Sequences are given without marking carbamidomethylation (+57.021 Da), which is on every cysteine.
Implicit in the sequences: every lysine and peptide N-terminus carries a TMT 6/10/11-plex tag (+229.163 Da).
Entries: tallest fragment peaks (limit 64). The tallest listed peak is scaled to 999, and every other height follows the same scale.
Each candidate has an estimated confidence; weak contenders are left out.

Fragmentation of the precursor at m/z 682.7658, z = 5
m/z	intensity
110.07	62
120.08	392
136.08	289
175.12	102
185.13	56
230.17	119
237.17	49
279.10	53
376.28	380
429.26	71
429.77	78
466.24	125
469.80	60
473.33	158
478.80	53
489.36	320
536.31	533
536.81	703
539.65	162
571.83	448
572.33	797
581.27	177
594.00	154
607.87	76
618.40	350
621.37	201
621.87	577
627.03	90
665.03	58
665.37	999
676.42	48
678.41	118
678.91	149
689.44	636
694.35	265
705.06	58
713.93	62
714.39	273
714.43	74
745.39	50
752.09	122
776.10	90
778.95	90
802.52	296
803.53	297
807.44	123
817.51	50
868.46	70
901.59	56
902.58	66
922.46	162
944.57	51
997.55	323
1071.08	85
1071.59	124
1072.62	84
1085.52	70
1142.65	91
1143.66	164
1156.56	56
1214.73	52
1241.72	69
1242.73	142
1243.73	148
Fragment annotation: 175.12: y1 +R, 466.24: y3 +QY, 581.27: y4 +D, 694.35: y5 +L, 807.44: y6 +I, 922.46: y7 +D, 1085.52: y8 +Y, 1156.56: y9 +A, 539.65: b10+++, 594.00: b11+++ +Y, 627.03: b12+++ +V, 997.55: b13++ +D, 665.37: b13+++, 1071.08: b14++ +F, 714.39: b14+++, 752.09: b15+++ +L, 868.46: b18+++ +AYD, 120.08: imm. F, 136.08: imm. Y, 230.17: cleaved tag, 1071.59: b14++ 13C
Ranked matches:
1. RPWFAGDKVTYVDFLAYDILDQYR | almost certain, 99%
PTMs: only the fixed ones
Theoretical neutral mass: 3408.7912 Da
Intensity explained: 35%
Bonds covered: 13 of 23
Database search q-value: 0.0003
Precursor neutral mass: 3408.793 Da
Residues whose order the peaks leave open: R1-T10, Q22-Y23

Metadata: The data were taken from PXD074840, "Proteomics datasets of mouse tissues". Sample species: Mus musculus. Conditions of this sample: strain: C57BL/6N; sex: male and female mixed in TMT set. Protein digestion was performed with trypsin. Spectra were acquired by HCD fragmentation; the instrument was Orbitrap Exploris 240.